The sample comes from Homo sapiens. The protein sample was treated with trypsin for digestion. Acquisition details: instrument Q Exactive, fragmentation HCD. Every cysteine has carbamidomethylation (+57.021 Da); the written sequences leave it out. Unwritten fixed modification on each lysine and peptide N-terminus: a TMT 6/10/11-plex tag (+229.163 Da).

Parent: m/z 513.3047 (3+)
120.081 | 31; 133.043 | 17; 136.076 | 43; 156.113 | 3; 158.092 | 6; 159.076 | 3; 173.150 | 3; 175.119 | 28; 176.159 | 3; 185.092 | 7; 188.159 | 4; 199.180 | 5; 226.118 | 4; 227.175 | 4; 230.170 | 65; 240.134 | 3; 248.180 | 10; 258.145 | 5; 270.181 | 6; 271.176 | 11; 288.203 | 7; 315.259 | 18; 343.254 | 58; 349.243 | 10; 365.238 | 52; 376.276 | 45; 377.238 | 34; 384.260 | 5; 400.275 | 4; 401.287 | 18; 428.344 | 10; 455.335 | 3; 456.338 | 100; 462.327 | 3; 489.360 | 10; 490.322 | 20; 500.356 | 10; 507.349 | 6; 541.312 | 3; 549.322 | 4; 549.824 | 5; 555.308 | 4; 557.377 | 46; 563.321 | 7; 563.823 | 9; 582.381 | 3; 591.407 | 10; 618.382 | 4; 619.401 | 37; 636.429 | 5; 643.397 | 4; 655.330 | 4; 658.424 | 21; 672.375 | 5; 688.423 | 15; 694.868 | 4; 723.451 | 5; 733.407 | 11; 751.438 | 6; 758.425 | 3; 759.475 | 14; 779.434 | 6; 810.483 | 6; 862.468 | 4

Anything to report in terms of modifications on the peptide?
No reportable modification.

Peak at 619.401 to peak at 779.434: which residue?
Spacing 160.033 -> cysteine (C) with carbamidomethylation, residue mass 160.031.

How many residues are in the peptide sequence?
11 residues.

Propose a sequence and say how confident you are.
LLYCTTGVLLR
Conf.: 99%

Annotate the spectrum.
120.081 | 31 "none"; 133.043 | 17 "immonium C(cam)"; 136.076 | 43 "immonium Y"; 156.113 | 3 "none"; 158.092 | 6 "y1-NH3"; 159.076 | 3 "int. TG"; 173.150 | 3 "none"; 175.119 | 28 "y1"; 176.159 | 3 "none"; 185.092 | 7 "none"; 188.159 | 4 "none"; 199.180 | 5 "int. LL-CO"; 226.118 | 4 "none"; 227.175 | 4 "int. LL"; 230.170 | 65 "tag ion"; 240.134 | 3 "int. TGV-H2O"; 248.180 | 10 "none"; 258.145 | 5 "int. TGV"; 270.181 | 6 "int. GVL"; 271.176 | 11 "y2-NH3"; 288.203 | 7 "y2"; 315.259 | 18 "a1"; 343.254 | 58 "b1"; 349.243 | 10 "none"; 365.238 | 52 "none"; 376.276 | 45 "none"; 377.238 | 34 "none"; 384.260 | 5 "y3-NH3"; 400.275 | 4 "none"; 401.287 | 18 "y3"; 428.344 | 10 "a2"; 455.335 | 3 "none"; 456.338 | 100 "b2"; 462.327 | 3 "none"; 489.360 | 10 "none"; 490.322 | 20 "none"; 500.356 | 10 "y4"; 507.349 | 6 "none"; 541.312 | 3 "none"; 549.322 | 4 "none"; 549.824 | 5 "none"; 555.308 | 4 "none"; 557.377 | 46 "y5"; 563.321 | 7 "none"; 563.823 | 9 "none"; 582.381 | 3 "none"; 591.407 | 10 "a3"; 618.382 | 4 "none"; 619.401 | 37 "b3"; 636.429 | 5 "none"; 643.397 | 4 "none"; 655.330 | 4 "none"; 658.424 | 21 "y6"; 672.375 | 5 "none"; 688.423 | 15 "none"; 694.868 | 4 "none"; 723.451 | 5 "none"; 733.407 | 11 "none"; 751.438 | 6 "a4"; 758.425 | 3 "none"; 759.475 | 14 "y7"; 779.434 | 6 "b4"; 810.483 | 6 "none"; 862.468 | 4 "b5-H2O"

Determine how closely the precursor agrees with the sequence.
We calculate m/z 513.3040, so the error is +1.4 ppm.

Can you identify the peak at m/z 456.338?
That's b2 at m/z 456.338, in other words the first 2 residues (LL), charge 1+.

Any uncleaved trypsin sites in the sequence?
The peptide contains none.

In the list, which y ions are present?
y1, y2, y3, y4, y5, y6 and y7.